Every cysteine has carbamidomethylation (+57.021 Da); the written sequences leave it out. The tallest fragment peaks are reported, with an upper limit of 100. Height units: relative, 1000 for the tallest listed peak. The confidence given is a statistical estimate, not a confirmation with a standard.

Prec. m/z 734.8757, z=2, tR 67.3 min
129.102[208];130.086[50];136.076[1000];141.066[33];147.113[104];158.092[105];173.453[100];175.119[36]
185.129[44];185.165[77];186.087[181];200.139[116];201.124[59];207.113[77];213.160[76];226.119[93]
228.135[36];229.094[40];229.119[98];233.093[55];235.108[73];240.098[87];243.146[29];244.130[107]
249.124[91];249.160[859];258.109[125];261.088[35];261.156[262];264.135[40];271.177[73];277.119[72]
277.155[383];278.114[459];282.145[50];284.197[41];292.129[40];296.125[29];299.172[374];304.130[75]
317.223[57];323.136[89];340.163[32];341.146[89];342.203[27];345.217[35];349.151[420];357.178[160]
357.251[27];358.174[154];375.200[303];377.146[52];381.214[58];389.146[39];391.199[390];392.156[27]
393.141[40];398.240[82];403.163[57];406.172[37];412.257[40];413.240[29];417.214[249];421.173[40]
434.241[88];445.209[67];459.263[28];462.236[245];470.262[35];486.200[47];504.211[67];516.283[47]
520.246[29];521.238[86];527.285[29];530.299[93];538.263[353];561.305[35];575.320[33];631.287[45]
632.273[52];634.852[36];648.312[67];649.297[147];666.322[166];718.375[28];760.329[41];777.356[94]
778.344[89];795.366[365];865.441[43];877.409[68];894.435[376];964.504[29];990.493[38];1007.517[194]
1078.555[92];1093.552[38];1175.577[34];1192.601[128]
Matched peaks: 129.102 y1-H2O | 130.086 y1-NH3 | 136.076 immonium Y | 147.113 y1 | 158.092 int NA-CO | 185.129 int AL | 185.165 int LV-CO | 186.087 int NA | 201.124 int VE-CO | 213.160 int LV | 229.094 int NN | 229.119 int VE | 240.098 int EQ-H2O | 243.146 y2-H2O | 244.130 y2-NH3 | 249.160 a2 | 258.109 int EQ | 261.156 y2 | 264.135 int QY-CO | 277.155 b2 | 278.114 int YN | 284.197 int ALV | 292.129 int QY | 299.172 int NAL | 342.203 int LVE | 349.151 int YNA | 357.178 int VEQ | 358.174 y3-NH3 | 375.200 y3 | 391.199 b3 | 392.156 int YNN | 398.240 int NALV | 403.163 int EQY-H2O | 406.172 int QYN | 413.240 int ALVE | 421.173 int EQY | 434.241 a4 | 445.209 b4-NH3 | 462.236 b4 | 470.262 int LVEQ | 521.238 y4-NH3 | 538.263 y4 | 575.320 b5 | 649.297 y5-NH3 | 666.322 y5 | 777.356 y6-H2O | 778.344 y6-NH3 | 795.366 y6 | 877.409 y7-NH3 | 894.435 y7 | 990.493 y8-NH3 | 1007.517 y8 | 1078.555 y9 | 1175.577 y10-NH3 | 1192.601 y10
Peptide call: IYNALVEQYNNK (confidence 99%)
Formula: C66H101N17O21 | Monoisotopic mass: 1467.7358 Da | Precursor mass error: +0.7 ppm | Bond coverage: 10 of 11 | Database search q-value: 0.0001 | Protein: Protein translocase subunit SecA (secA, Q8RI93) | Species: Fusobacterium nucleatum | Order not fixed by the main ion series: I1-Y2

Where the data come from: The sample was taken from Fusobacterium nucleatum subsp. nucleatum ATCC 23726. Sample conditions: strain: ATCC 23726; material: cells; genome: NZ_CP028109.1. Protease for the digest: trypsin. Mass spectrometer Orbitrap Fusion, fragmentation HCD.